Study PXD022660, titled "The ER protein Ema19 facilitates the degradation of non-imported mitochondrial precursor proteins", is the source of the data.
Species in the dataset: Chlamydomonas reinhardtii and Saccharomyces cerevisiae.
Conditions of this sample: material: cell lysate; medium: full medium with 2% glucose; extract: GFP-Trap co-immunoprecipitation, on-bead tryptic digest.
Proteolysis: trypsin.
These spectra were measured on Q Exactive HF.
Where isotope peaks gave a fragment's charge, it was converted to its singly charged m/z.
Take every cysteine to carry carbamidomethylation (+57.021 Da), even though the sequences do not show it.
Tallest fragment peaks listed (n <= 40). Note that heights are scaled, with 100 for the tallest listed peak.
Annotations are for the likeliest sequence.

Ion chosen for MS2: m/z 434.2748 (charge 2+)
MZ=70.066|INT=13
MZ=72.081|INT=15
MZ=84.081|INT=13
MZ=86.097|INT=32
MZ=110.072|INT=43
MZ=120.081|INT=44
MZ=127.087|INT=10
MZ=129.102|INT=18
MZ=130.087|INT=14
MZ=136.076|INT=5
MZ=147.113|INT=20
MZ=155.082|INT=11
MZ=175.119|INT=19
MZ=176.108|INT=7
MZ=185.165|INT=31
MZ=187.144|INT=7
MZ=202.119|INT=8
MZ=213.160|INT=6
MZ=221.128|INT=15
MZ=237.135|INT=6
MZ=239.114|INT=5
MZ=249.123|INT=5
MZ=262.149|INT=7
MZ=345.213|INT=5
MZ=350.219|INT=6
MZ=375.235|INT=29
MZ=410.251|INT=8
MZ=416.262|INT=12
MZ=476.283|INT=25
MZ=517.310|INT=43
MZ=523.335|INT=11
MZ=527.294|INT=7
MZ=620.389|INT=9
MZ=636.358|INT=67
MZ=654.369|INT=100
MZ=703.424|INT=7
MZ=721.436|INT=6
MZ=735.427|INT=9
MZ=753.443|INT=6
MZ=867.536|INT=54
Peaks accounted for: 147.113 y(1) | 345.213 y(3) | 155.082 b(2) | 410.251 b(4) | 523.335 b(5) | 620.389 b(6) | 721.436 b(7) | 129.102 y(1)-H2O | 130.087 y(1)-NH3 | 703.424 b(7)-H2O | 127.087 a(2) | 867.536 p | 70.066 P immonium | 72.081 V immonium | 84.081 K-NH3 immonium | 86.097 L/I immonium
First choice: GPVRLPTK
Estimated probability: 0.99
Chemical formula: C39H70N12O10 | Precursor error: +1.5 ppm | Backbone bonds with an ion: 5 of 7 | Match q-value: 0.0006 | Protein match: Small ribosomal subunit protein uS10 (RPS20, P38701) | Position in protein: 54-61 | Species: Saccharomyces cerevisiae